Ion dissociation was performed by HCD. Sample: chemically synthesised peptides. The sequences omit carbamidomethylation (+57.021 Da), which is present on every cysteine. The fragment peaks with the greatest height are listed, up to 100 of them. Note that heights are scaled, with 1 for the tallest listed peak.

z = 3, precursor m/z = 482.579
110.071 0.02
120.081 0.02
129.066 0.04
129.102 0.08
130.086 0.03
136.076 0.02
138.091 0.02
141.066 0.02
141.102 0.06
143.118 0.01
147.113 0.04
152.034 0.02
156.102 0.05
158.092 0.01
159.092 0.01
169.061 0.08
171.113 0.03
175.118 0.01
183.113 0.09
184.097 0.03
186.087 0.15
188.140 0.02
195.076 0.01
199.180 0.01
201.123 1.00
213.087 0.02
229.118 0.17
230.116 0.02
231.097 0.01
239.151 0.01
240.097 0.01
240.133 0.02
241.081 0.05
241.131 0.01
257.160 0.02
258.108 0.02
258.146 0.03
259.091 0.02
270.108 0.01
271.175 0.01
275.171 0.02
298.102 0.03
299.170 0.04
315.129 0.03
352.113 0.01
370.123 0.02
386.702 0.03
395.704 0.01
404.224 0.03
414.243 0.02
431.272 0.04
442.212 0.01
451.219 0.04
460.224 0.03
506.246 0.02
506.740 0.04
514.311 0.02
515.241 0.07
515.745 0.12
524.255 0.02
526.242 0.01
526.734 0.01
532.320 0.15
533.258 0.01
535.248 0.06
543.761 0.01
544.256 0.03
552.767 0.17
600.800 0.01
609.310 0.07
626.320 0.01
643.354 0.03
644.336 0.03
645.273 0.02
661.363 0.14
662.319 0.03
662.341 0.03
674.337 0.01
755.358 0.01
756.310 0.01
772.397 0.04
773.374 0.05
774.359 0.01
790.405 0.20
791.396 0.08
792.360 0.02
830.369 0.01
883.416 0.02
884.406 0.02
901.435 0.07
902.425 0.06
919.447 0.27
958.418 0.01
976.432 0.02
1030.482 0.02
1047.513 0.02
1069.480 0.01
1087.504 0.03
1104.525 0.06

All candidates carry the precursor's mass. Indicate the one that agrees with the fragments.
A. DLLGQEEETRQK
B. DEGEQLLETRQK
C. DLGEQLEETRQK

A fits best.

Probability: 99%
Ion assignments:
| m/z | ion |
|---|---|
| 147.113 | y1 |
| 275.171 | y2 |
| 138.091 | y2(2+) |
| 431.272 | y3 |
| 532.320 | y4 |
| 661.363 | y5 |
| 790.405 | y6 |
| 395.704 | y6(2+) |
| 919.447 | y7 |
| 460.224 | y7(2+) |
| 1047.513 | y8 |
| 524.255 | y8(2+) |
| 1104.525 | y9 |
| 552.767 | y9(2+) |
| 609.310 | y10(2+) |
| 229.118 | b2 |
| 129.102 | y1-H2O |
| 130.086 | y1-NH3 |
| 257.160 | y2-H2O |
| 258.146 | y2-NH3 |
| 414.243 | y3-NH3 |
| 514.311 | y4-H2O |
| 643.354 | y5-H2O |
| 644.336 | y5-NH3 |
| 772.397 | y6-H2O |
| 773.374 | y6-NH3 |
| 386.702 | y6-H2O(2+) |
| 901.435 | y7-H2O |
| 902.425 | y7-NH3 |
| 451.219 | y7-H2O(2+) |
| 1030.482 | y8-NH3 |
| 515.745 | y8-NH3(2+) |
| 1087.504 | y9-NH3 |
| 543.761 | y9-H2O(2+) |
| 544.256 | y9-NH3(2+) |
| 600.800 | y10-NH3(2+) |
| 201.123 | a2 |
| 143.118 | internal LG-CO |
| 158.092 | internal GQ-CO |
| 171.113 | internal LG |
| 186.087 | internal GQ |
| 213.087 | internal ET-H2O |
| 231.097 | internal ET |
| 240.097 | internal QE-H2O |
| 241.081 | internal EE-H2O |
| 258.108 | internal QE |
| 259.091 | internal EE |
| 299.170 | internal LGQ |
| 315.129 | internal GQE |